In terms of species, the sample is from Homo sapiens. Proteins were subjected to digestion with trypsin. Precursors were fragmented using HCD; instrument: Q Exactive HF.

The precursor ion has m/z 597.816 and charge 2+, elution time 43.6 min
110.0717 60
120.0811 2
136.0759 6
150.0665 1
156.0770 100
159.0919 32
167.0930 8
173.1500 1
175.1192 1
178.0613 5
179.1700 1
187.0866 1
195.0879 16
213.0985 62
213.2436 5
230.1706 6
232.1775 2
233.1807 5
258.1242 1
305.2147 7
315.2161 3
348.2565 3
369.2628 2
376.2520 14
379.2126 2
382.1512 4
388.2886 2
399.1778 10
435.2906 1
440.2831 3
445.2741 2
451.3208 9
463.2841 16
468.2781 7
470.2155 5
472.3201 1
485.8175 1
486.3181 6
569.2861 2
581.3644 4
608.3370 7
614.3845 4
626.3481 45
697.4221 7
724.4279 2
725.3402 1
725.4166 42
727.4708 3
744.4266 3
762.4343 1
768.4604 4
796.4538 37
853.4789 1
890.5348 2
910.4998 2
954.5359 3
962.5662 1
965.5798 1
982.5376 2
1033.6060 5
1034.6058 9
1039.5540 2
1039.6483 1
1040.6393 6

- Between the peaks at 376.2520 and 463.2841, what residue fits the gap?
  With a residue mass of 87.0320, serine (S) matches the gap of 87.0321.

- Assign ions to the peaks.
  y1 +H	156.0770
y2 +G	213.0985
y3 +W	399.1778
y4 +A	470.2155
y5 +V	569.2861
b1 +(tmtpro)-A	376.2520
b2 +S	463.2841
b3 +Y	626.3481
b4 +V	725.4166
b5 +A	796.4538
b6 +W	982.5376
b7 +G	1039.5540
y2-18	195.0879
b2-18	445.2741
b3-18	608.3370
a1	348.2565
a2	435.2906
a4	697.4221
a5	768.4604
a6	954.5359
internal AW	258.1242
immonium H	110.0717
immonium Y	136.0759
immonium W	159.0919
cleaved tag	305.2147

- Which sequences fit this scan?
  (tmtpro)-ASYVAWGH [confident, 99%]

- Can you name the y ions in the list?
  y1, y2, y3, y4 and y5.

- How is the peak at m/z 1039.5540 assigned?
  What appears at m/z 1039.5540 is b7, namely the first 7 residues (ASYVAWG), charge 1+.